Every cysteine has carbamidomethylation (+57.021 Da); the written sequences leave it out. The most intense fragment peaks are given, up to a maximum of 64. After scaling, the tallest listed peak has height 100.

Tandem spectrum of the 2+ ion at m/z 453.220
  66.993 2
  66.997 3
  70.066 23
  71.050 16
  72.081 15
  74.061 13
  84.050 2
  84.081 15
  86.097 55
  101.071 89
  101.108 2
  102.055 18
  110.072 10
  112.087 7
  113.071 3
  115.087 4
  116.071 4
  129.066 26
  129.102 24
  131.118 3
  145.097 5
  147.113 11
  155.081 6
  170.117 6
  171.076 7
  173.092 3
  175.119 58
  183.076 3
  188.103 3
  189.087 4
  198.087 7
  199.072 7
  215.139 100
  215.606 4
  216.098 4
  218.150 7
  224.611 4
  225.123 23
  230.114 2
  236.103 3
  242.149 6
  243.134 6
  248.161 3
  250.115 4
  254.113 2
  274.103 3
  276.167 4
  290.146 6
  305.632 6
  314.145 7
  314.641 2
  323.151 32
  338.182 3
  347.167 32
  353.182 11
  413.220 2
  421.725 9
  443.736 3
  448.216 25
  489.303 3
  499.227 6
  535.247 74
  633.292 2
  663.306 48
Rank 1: EIQSTGDR
Match confidence: firm
Mods: none
From protein: Plectin (PLEC, A0A8I3N0L9)
Protein positions: 753-760
Organism: Canis lupus
Precursor neutral mass: 904.425 Da
Stretches of unproven order: E1-I2
Peak assignments:
74.061 imm T
86.097 imm L/I
101.071 imm Q
102.055 a1
112.087 imm R-NH3
171.076 int ST-H2O
175.119 y1
189.087 int ST
215.139 a2
215.606 y4-H2O^2
216.098 y4-NH3^2
224.611 y4^2
225.123 b2-H2O
242.149 int IQ
243.134 b2
274.103 int TGD
290.146 y2
323.151 y6-H2O^2
347.167 y3
353.182 b3-H2O
448.216 y4
535.247 y5
663.306 y6

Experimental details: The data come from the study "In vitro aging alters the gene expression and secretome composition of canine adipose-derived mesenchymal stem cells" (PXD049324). The sample analysed here came from Canis lupus familiaris. Sample conditions: strain: adipose-derived mesenchymal stem cells; material: secretome (conditioned culture medium); health: healthy donor; medium: serum-free DMEM low glucose, 48 h; extract: TCA/deoxycholate protein precipitation, trypsin digest. The proteins were cleaved with trypsin. MS/MS acquired on Q Exactive Plus.